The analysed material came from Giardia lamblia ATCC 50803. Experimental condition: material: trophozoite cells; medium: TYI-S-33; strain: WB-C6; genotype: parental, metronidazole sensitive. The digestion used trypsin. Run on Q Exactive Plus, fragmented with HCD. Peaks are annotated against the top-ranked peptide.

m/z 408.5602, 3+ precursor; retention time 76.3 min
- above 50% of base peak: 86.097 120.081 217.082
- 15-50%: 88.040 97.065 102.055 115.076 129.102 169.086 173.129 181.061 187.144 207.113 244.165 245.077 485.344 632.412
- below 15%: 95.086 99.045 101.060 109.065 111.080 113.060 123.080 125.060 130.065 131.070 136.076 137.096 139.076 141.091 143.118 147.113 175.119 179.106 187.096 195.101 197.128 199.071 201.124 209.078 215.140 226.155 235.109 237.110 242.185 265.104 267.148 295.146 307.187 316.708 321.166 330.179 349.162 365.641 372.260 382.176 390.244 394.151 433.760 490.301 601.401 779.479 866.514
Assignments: [(147.11, "y1 +K"), (244.17, "y2 +P"), (372.26, "y3 +K"), (485.34, "y4 +L"), (632.41, "y5 +F"), (316.71, "y5++"), (779.48, "y6 +F"), (390.24, "y6++"), (866.51, "y7 +S"), (433.76, "y7++"), (490.30, "y8++ +L"), (245.08, "b2 +DE"), (129.10, "y1-H2O"), (226.16, "y2-H2O"), (88.04, "a1"), (217.08, "a2"), (173.13, "internal LS-CO"), (201.12, "internal LS"), (207.11, "internal SF-CO"), (235.11, "internal SF"), (242.19, "internal LK"), (267.15, "internal FF-CO"), (295.15, "internal FF"), (382.18, "internal SFF"), (86.10, "imm. L/I"), (102.06, "imm. E"), (120.08, "imm. F")]
Possible identities:
1) DELSFFLKPK, probability 99%
PTMs: none
Monoisotopic mass: 1222.6598 Da
Precursor mass error: -0.8 ppm
Matched intensity: 63%
Taxon: Giardia intestinalis
Precursor neutral mass: 1222.659 Da
Cleavage: one end was not made by the enzyme